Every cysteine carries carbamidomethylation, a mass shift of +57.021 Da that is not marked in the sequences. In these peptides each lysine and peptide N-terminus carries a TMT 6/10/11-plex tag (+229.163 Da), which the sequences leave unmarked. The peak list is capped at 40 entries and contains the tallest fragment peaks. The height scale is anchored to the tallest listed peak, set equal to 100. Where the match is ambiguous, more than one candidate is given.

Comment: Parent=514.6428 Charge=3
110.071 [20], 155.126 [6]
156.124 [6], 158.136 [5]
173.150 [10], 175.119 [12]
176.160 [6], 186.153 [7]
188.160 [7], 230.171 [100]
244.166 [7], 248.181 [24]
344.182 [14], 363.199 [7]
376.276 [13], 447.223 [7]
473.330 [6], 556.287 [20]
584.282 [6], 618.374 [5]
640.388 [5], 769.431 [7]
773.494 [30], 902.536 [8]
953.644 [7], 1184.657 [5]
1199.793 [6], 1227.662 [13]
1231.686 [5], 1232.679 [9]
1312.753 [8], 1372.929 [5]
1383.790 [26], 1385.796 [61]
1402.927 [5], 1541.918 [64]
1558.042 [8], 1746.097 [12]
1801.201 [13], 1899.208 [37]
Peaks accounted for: intact tag 230.17, p 1541.92, b3 773.49, y1 376.28, b4 902.54, y4 769.43, y3 640.39
First choice: AKDEYTK [fairly high]
Monoisotopic mass: 1540.9069 Da
Intensity explained: 36%
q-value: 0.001
From protein: mRNA-decapping enzyme 1B (DCP1B, Q8IZD4)

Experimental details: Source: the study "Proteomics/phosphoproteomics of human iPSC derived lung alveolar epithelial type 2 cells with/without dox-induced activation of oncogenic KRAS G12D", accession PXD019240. Source organism: Homo sapiens. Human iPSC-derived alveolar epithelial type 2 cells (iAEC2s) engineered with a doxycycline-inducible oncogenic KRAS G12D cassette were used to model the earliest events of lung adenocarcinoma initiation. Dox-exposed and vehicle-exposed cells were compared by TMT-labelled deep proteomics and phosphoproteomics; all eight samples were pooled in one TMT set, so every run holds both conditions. Conditions of this sample: strain: iPSC line with NKX2-1 GFP and SFTPC tdTomato reporters; material: iPSC-derived alveolar epithelial type 2 cells; genotype: doxycycline-inducible KRAS G12D in AAVS1; extract: whole proteome; tmt mix: doxycycline vs vehicle. Digestion protease: trypsin. The instrument was Q Exactive HF-X. Note that fragments of known charge are reported as if singly charged.